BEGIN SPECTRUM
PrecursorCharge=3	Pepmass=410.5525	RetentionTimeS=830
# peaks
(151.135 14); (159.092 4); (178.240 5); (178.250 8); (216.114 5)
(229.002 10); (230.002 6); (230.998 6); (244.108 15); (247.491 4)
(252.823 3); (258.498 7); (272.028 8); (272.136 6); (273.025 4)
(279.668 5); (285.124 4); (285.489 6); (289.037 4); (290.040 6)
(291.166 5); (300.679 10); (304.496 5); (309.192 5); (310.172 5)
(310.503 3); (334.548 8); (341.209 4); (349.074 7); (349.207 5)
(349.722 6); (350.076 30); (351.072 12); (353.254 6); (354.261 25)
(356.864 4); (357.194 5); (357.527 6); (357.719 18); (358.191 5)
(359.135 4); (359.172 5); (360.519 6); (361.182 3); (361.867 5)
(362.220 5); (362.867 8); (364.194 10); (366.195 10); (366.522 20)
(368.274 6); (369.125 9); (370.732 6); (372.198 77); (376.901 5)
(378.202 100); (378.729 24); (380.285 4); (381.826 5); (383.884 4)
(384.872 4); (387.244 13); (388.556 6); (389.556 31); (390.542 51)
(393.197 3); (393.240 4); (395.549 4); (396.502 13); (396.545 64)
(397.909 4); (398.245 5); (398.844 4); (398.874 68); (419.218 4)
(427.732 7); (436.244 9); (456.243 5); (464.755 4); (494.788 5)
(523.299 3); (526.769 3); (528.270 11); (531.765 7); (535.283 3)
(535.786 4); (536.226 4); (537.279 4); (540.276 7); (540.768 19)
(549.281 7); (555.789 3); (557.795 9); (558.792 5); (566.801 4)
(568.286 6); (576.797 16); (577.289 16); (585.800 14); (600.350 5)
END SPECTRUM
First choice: RRMRRDGWP
Confidence: 0.90
Theoretical neutral mass: 1228.6360 Da | Precursor error: -0.2 ppm | Explained intensity: 10% | Cleavages seen: 6 of 8 | From protein: Probable ATP-dependent RNA helicase DDX17 (DDX17, Q92841) | Taxon: Homo sapiens | Order taken from the database: R2-R4
Peak assignments: 159.09 imm(W); 300.68 b4 2+; 359.17 y3; 378.73 b5 2+; 427.73 b6-NH3 2+; 436.24 b6 2+; 456.24 b7-NH3 2+; 464.76 b7 2+; 528.27 y8-H2O 2+; 537.28 y8 2+; 549.28 b8-NH3 2+; 557.80 b8 2+; 600.35 b4

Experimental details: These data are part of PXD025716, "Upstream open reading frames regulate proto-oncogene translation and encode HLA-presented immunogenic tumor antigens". The sample comes from Homo sapiens. Sample conditions: material: CD34-enriched hematopoietic progenitor cells from mobilized blood; clinical group: benign (no hematological malignancy); extract: HLA class I peptides (W6/32 immunoaffinity); method: nano-LC-MS/MS, Orbitrap Fusion Lumos, CID, positive. The samples were not digested with a protease. Fragmented using CID.